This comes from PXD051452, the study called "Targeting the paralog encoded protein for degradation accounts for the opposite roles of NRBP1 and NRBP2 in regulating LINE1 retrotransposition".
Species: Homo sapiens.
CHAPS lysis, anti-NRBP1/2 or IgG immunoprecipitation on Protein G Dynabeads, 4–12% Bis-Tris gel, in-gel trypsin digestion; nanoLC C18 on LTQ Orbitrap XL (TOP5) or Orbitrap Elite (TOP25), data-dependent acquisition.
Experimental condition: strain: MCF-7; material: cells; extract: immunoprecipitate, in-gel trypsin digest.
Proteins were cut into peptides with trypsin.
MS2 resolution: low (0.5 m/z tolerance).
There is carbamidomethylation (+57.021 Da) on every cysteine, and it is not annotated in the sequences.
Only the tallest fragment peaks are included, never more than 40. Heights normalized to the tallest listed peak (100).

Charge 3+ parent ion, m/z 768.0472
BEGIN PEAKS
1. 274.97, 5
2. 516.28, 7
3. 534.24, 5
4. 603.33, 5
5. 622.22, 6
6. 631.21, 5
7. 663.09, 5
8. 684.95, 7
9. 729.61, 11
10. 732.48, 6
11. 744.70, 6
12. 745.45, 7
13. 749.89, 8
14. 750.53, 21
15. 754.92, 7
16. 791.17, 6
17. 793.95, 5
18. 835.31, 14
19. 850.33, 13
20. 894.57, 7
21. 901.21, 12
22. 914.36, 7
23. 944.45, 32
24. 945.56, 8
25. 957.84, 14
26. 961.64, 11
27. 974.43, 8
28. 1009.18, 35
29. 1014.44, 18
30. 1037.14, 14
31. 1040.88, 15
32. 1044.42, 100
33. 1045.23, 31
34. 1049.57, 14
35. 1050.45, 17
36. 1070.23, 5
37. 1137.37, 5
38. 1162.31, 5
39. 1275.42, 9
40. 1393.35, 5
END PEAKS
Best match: AE(+14.02)AESMYQIKYEELQSLAGK, probable, 85%
Mods: methylation on E2
Explained intensity: 59%
Cleavages seen: 13 of 19
Protein match: Keratin, type II cytoskeletal 8 (KRT8, P05787)
Position in protein: 276-295
Species: Homo sapiens
Measured neutral mass: 2301.120 Da
Peak assignments: y6 603.33, b12²⁺ 729.61, b13²⁺ 793.95, y14²⁺ 835.31, b14²⁺ 850.33, y15²⁺ 901.21, b15²⁺ 914.36, y16²⁺ 944.45, b16²⁺ 957.84, y9 974.43, y17²⁺ 1009.18, b17²⁺ 1014.44, b18-H2O²⁺ 1040.88, y18²⁺ 1044.42, b18²⁺ 1050.45